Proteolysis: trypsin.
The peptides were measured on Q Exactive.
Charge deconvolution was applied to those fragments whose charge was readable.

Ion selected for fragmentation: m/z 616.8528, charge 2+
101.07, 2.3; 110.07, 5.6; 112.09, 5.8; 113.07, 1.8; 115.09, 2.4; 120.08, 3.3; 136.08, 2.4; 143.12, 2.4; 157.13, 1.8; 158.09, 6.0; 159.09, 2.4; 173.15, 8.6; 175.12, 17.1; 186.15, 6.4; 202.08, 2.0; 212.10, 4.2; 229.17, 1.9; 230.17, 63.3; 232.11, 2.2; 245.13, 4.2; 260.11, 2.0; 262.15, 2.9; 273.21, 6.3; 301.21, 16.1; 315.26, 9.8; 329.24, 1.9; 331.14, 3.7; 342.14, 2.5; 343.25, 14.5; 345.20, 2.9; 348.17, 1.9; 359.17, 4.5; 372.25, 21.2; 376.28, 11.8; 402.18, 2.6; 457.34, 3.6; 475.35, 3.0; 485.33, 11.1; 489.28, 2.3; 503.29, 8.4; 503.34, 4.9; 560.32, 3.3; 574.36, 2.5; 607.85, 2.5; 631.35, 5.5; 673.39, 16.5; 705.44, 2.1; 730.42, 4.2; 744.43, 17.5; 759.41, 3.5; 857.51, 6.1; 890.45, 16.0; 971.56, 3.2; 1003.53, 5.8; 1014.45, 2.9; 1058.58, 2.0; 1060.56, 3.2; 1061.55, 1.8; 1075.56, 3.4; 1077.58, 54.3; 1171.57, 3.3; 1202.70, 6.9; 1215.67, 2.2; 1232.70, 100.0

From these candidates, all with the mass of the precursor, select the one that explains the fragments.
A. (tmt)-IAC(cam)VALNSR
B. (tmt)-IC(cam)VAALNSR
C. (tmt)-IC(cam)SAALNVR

Option B, (tmt)-IC(cam)VAALNSR.

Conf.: 99%
Ion assignments: imm(R-NH3) 112.09, y1-NH3 158.09, y1 175.12, whole tag 230.17, y2-NH3 245.13, y2 262.15, a1 315.26, int(C(cam)VA) 331.14, b1 343.25, y3-NH3 359.17, int(C(cam)VAA) 402.18, y4 489.28, b2 503.29, y5 560.32, a3 574.36, p-H2O²⁺ 607.85, y6 631.35, b4 673.39, y7 730.42, b5 744.43, b6 857.51, y8 890.45, b7 971.56, b8 1058.58, p 1232.70